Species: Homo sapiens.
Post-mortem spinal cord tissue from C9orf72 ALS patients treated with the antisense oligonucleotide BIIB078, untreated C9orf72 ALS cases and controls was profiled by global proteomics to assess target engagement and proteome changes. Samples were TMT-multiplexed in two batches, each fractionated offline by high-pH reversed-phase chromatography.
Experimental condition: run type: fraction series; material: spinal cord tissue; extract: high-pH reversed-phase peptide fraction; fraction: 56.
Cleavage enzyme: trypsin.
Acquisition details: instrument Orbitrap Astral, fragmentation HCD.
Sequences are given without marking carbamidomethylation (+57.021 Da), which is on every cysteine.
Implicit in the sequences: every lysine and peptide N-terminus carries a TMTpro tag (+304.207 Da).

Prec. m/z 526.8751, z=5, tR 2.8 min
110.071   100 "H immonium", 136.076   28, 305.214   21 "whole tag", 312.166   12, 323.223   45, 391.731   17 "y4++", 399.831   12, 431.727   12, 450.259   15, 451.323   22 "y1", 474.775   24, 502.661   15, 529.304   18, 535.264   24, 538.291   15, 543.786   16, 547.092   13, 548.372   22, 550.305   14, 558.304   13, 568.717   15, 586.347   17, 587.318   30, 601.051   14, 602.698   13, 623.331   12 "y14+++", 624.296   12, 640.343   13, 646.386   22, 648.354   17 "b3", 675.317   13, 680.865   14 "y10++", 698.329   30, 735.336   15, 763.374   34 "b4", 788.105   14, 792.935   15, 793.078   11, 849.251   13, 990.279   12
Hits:
#1 LDDDLEHQGGHVLDHGHK 90%
Molecular formula: C101[13C]14H178N30[15N]4O36; Error: -3.9 ppm; Share of listed intensity explained: 30%; Cleavages seen: 5 of 17; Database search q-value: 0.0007; Protein match: Kininogen-1 (KNG1, P01042); Position in protein: 479-496; Taxon: Homo sapiens; Observed mass: 2629.339 Da